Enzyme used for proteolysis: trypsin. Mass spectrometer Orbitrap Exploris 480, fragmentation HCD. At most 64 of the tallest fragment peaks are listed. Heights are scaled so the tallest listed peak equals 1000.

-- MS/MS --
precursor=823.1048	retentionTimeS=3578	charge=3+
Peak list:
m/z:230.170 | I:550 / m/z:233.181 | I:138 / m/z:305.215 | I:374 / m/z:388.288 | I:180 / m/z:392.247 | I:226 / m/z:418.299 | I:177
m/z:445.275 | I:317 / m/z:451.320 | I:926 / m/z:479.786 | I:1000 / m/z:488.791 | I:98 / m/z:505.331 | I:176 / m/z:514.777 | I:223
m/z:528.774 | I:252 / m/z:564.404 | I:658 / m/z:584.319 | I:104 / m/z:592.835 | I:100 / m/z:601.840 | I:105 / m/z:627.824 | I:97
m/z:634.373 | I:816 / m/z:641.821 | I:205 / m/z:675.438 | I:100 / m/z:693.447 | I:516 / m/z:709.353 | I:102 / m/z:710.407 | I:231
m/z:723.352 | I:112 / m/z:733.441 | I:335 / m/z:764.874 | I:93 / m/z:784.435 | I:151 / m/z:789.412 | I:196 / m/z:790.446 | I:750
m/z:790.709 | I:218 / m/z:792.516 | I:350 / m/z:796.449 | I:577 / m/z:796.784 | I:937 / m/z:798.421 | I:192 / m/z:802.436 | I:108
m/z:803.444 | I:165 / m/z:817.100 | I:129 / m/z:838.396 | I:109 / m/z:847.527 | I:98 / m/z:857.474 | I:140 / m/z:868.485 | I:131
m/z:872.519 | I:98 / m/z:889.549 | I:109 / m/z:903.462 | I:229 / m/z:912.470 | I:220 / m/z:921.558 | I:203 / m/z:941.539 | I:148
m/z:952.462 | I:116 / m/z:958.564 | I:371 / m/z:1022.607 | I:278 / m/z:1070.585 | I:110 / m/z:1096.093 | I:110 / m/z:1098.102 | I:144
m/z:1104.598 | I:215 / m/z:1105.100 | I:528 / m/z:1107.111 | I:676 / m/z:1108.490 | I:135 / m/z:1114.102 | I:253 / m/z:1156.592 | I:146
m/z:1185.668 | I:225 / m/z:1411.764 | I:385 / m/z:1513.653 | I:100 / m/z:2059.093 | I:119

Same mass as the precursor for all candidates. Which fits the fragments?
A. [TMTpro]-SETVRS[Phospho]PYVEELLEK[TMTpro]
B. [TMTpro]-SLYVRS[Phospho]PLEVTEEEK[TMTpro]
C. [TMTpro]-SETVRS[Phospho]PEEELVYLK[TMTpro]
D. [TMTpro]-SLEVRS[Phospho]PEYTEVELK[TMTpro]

D
Ion matches (b and y): 3 for A, 3 for B, 4 for C and 19 for D.

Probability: 99%
Fragment annotation: {"cleaved tag": 305.215, "b1": 392.247, "b5++": 445.275, "y1": 451.320, "b6-H3PO4++": 479.786, "b2": 505.331, "b6++": 528.774, "y2": 564.404, "b8-H3PO4++": 592.835, "b3": 634.373, "b8++": 641.821, "y3-H2O": 675.438, "y3": 693.447, "b9++": 723.352, "b4": 733.441, "b10-H2O++": 764.874, "b11-H3PO4++": 789.412, "p-H3PO4+++": 790.446, "y4": 792.516, "p-H2O+++": 817.100, "b11++": 838.396, "y12-H3PO4++": 868.485, "b5-NH3": 872.519, "b5": 889.549, "b13-H3PO4++": 903.462, "y5": 921.558, "b13++": 952.462, "b6-H3PO4": 958.564, "y6": 1022.607, "y7": 1185.668, "y9": 1411.764}